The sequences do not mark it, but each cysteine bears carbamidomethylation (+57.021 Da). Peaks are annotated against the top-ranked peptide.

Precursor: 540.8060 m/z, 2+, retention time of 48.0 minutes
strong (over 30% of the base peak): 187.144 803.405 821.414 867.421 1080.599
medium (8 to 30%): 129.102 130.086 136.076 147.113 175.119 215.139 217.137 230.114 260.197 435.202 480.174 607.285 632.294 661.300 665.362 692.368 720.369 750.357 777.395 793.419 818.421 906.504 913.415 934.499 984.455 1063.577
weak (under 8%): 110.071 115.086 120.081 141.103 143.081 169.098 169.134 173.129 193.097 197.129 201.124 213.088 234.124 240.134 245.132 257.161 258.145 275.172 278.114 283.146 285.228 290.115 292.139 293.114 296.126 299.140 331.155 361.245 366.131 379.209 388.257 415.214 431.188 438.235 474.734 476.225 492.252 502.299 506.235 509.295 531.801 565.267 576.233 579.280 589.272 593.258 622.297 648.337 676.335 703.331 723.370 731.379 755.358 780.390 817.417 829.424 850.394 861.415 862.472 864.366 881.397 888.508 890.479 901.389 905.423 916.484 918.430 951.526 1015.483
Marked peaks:
y1-H2O+	129.102
y1-NH3+	130.086
Imm-Y	136.076
y1+	147.113
y2+	260.197
y3+	361.245
b3+	435.202
b4+	506.235
precursor-H2O++	531.801
b5-H2O+	589.272
b5+	607.285
b6+	720.369
a7+	793.419
b7-H2O+	803.405
b7+	821.414
a8+	906.504
b8-H2O+	916.484
b8+	934.499
Assignment: RYDATLTLK
Chance of being right: 0.99
Modifications: none | Molecular formula: C48H81N13O15 | Calculated mass: 1079.5975 Da | Cleavages seen: 6 of 8 | From protein: Sarcosine dehydrogenase, mitochondrial (g.16468, A0A1B6G339) | Protein positions: 659-667 | Residues the ladder does not order: R1-D3

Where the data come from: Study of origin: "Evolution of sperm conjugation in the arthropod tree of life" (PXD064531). Sample details: organism: Cuerna striata; material: spermatostyles (pooled from several males); extract: SDS-PAGE gel slice, in-gel tryptic digest; fraction: gel slice 3. The sample was digested using trypsin. The instrument was Orbitrap Fusion Lumos.